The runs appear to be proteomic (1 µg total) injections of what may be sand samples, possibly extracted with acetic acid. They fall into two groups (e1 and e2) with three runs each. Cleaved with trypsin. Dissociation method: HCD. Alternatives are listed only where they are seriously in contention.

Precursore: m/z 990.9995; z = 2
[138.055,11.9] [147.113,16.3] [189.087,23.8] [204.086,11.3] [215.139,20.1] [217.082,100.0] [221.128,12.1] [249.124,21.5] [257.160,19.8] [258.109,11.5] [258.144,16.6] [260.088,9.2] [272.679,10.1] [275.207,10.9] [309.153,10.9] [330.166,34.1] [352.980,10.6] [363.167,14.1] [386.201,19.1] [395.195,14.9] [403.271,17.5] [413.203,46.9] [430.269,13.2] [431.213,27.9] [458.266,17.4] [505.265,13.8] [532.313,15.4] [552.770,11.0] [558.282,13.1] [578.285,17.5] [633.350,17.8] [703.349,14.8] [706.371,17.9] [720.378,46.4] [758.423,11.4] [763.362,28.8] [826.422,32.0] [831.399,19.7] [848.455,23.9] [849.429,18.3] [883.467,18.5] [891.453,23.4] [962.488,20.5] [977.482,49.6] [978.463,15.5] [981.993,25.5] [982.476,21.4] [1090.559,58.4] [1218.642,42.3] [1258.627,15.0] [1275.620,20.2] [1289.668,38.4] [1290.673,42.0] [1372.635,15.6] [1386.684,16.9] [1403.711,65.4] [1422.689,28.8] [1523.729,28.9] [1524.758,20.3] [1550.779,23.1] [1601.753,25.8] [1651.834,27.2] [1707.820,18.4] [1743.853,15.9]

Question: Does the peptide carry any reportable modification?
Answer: No.

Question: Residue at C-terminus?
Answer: Lysine (K).

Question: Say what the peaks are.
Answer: y1 +K 147.11; y2 +K 275.21; y3 +Q 403.27; y4 +E 532.31; y5 +T 633.35; y6 +S 720.38; y7 +Q 848.46; y8 +E 977.48; y9 +L 1090.56; y10 +Q 1218.64; y11 +A 1289.67; y12 +N 1403.71; y13 +F 1550.78; y14 +T 1651.83; y14^2 826.42; b2 +SE 217.08; b3 +I 330.17; b4 +T 431.21; b5 +F 578.29; b7 +NA 763.36; y6-NH3 703.35; y12-NH3 1386.68; b4-H2O 413.20; a2 189.09; p-H2O^2 981.99; p-NH3^2 982.48; internal IT 215.14; internal TF-CO 221.13; internal TF 249.12; internal QK 257.16; internal EQ 258.11; internal TFN 363.17; internal EQK 386.20; y11 isotope 1290.67

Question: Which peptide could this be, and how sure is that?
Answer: SEITFNAQLEQSTEQKK, firm, 99%

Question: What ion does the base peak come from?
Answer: Peak m/z 217.082 -> b2: the first 2 residues (SE), charge 1+.

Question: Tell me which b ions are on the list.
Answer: b2, b3, b4, b5 and b7.

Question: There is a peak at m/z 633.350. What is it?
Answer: mz=633.350; ion=y5; description=the last 5 residues (TEQKK), charge 1+